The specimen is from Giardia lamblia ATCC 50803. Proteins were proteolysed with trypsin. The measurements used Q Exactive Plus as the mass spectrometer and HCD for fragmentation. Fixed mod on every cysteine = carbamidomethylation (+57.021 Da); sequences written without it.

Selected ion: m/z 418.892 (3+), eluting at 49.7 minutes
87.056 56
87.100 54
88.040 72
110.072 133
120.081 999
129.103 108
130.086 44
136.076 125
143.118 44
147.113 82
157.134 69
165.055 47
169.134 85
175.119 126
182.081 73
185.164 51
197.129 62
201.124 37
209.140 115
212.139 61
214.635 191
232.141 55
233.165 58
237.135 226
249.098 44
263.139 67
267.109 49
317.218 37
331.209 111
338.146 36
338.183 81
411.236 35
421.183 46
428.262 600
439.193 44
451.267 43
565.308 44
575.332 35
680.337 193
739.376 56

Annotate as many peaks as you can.
175.119 y1; 232.141 y2; 331.209 y3; 428.262 y4; 214.635 y4^2; 575.332 y5; 237.135 b2; 338.183 b3; 451.267 b4; 565.308 b5; 680.337 b6; 411.236 y4-NH3; 209.140 a2; 169.134 int PV-CO; 197.129 int PV; 201.124 int VT; 87.056 imm(N); 88.040 imm(D); 110.072 imm(H); 120.081 imm(F)

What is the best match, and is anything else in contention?
HVTINDFPVGR
ID confidence: 0.99
Lower-ranked matches: nothing close

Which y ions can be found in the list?
y1, y2, y3, y4 and y5.

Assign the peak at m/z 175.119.
m/z 175.119 is labelled y1, which refers to the last residue (R), charge 1+.

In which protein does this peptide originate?
Peroxiredoxin 1 (GL50803_0015383, A8BU80, Giardia intestinalis), residues 185 to 195.